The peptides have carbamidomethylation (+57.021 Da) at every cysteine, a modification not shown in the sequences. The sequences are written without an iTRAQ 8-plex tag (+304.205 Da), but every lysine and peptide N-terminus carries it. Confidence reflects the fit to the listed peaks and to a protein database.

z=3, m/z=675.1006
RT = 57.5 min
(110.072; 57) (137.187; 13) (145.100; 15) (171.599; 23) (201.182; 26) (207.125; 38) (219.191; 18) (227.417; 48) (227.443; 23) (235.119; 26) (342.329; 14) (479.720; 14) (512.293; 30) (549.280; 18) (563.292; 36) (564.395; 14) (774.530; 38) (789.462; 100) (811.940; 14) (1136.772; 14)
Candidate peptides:
  EELLPHLLPLLK, probability 90%
Mods: only the fixed ones | Elemental formula: C82[13C]14H163N21[15N]2O23 | Mass error: +4.8 ppm | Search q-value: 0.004 | Observed mass: 2022.280 Da | Order not fixed by the main ion series: E1-E2, P5-H6, P9-L10, L11-K12
Fragment matches:
564.40  y(2)
774.53  y(4)
563.29  b(2)
789.46  b(4)
512.29  b(6)++
110.07  imm(H)

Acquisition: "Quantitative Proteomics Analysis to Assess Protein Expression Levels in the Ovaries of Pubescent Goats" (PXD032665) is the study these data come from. This one is from Capra hircus. Recorded for this sample: strain: Anhui white goat; material: ovary; itraq mix: prepubertal and pubertal ovaries. The protease here was trypsin. MS instrument: Q Exactive HF.